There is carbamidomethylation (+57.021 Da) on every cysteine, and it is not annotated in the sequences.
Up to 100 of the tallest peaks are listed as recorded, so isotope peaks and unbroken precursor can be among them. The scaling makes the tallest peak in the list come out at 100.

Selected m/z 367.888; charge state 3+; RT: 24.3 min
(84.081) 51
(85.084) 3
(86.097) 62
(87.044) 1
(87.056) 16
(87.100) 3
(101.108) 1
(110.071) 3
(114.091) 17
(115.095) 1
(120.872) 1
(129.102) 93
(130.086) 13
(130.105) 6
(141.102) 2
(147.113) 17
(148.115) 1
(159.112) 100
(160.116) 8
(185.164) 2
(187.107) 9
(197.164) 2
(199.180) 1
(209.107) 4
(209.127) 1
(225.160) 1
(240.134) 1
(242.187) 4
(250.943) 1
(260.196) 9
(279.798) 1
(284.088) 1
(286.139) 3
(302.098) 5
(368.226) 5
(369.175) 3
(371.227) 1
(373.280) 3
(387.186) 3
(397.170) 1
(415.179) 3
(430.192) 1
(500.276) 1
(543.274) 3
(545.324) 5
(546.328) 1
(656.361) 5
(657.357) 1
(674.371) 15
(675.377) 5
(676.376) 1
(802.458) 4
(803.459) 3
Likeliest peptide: SVLKEGDILK (very strong, 99%)
Modified residues: none
Monoisotopic mass: 1100.6441 Da
Residues the ladder does not order: S1-V2, G6-D7
Ions assigned: 84.081 [imm. K-NH3], 85.084 [imm. K-NH3 iso1], 86.097 [imm. L/I], 87.100 [imm. L/I iso1], 101.108 [imm. K], 129.102 [y1-H2O], 130.086 [y1-NH3], 130.105 [y1-H2O iso1], 147.113 [y1], 148.115 [y1 iso1], 159.112 [a2], 160.116 [a2 iso1], 187.107 [b2], 242.187 [y2-H2O], 260.196 [y2], 284.088 [internal EGD-H2O], 286.139 [internal GDI], 302.098 [internal EGD], 371.227 [internal LKE], 373.280 [y3], 415.179 [internal EGDI], 430.192 [internal KEGD], 545.324 [y5], 546.328 [y5 iso1], 656.361 [y6-H2O], 674.371 [y6], 675.377 [y6 iso1], 676.376 [y6 iso2], 802.458 [y7], 803.459 [y7 iso1]

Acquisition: Sample organism: Hemiscolopendra marginata. Sample conditions: material: whole venom; treatment: spiked with E. coli protein standards. Protease: trypsin. For these measurements the instrument was Q Exactive.